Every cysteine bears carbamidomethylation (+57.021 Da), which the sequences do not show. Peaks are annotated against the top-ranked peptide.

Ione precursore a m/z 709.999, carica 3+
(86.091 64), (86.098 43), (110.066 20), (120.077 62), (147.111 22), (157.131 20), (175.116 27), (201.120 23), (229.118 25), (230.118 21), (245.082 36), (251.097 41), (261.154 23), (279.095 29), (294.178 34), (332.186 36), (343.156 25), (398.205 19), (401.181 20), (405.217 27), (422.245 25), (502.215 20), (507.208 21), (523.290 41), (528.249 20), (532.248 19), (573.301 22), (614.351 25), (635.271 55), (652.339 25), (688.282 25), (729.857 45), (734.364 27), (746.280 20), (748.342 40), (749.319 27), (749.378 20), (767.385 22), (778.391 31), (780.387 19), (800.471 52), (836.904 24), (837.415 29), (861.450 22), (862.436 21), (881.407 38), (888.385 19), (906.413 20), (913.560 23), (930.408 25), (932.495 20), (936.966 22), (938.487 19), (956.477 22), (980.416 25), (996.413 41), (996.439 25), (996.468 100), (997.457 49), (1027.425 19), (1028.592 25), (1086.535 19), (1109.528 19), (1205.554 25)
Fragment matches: 86.098 immonium L/I, 523.290 y4+, 881.407 y7+, 294.178 y2+, 405.217 y3-NH3+, 422.245 y3+, 996.439 y8+, 652.339 y5+, 930.408 b9-H2O+, 147.111 y1+, 157.131 a2+, 1109.528 y9+
Best match: IAFLGDDESALDNDETQFK
Estimated confidence: very likely
Modifications: none; Monoisotopic mass: 2126.9644 Da; Intensity explained: 18%; Bond coverage: 8 of 18; Protein: Myotubularin-related protein 12 (MTMR12, Q9C0I1); Location: 82-100; Protein's organism: Homo sapiens; Neutral mass: 2126.975 Da

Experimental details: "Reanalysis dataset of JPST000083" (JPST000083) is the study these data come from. The sample is from Homo sapiens. Deep proteome profiling of a human induced pluripotent stem cell line by single-shot LC-MS/MS on a two-meter monolithic silica C18 capillary column without prefractionation. there are no experimental groups. Sample conditions: strain: 414C2 induced pluripotent stem cell line; material: cells. Digestion enzyme: trypsin. The instrument used was TripleTOF 5600.